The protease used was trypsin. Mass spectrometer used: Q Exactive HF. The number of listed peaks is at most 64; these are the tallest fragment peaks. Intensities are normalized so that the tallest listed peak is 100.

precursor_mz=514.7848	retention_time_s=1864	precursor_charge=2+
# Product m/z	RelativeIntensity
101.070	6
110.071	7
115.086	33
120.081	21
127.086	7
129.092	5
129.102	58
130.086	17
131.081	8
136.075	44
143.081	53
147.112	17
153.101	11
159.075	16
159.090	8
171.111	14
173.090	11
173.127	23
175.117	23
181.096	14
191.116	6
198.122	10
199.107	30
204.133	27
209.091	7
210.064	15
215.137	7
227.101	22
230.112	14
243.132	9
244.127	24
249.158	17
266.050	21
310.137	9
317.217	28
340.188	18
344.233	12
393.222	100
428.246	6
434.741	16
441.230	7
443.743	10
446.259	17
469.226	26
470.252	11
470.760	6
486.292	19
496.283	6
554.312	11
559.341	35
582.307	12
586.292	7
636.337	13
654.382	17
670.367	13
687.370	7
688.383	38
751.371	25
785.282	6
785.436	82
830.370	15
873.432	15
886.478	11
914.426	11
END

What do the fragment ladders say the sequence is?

At charge 2+, a precursor m/z of 514.7848 gives a neutral mass of 1027.555 Da.

y ladder, starting at 19.018 for water plus a proton, read from the C-terminus:
y1 147.112: +128.094 = K
y2 204.133: +57.021 = G
y3 317.217: +113.084 = L/I
y4 446.259: +129.042 = E
y5 559.341: +113.082 = L/I
y6 688.383: +129.042 = E
y7 785.436: +97.053 = P
y8 886.478: +101.042 = T
From: last y ion; to: whole peptide (MH+); difference: 142.08 = a gap consistent with A + A

Stepping through the b ions from the N-terminus, beginning from a proton (1.007):
b2 143.081: +142.074 = a gap consistent with A + A
b3 244.127: +101.046 = T

What the steps support is [gap 142.074]TPELELGK; they leave the rest open. L stands for leucine or isoleucine, which have the same mass.

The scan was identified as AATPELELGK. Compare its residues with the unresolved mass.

AA weighs 142.074, for the gap of 142.074.
Peptide mass: 1027.555 Da (calculated).

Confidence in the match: 0.99
Fragment matches:
393.22 y7++
785.44 y7
129.10 y1-H2O
143.08 b2
688.38 y6
559.34 y5
115.09 a2
199.11 int TP
317.22 y3
204.13 y2
469.23 int PELE
244.13 b3
227.10 int PE
130.09 y1-NH3
446.26 y4
147.11 y1
434.74 y8-H2O++
171.11 int LG
181.10 int TP-H2O
670.37 y6-H2O
582.31 int PELEL
173.09 int AT
886.48 y8
443.74 y8++
243.13 int EL
209.09 int PE-H2O
441.23 int TPEL
215.14 int EL-CO
428.25 y4-H2O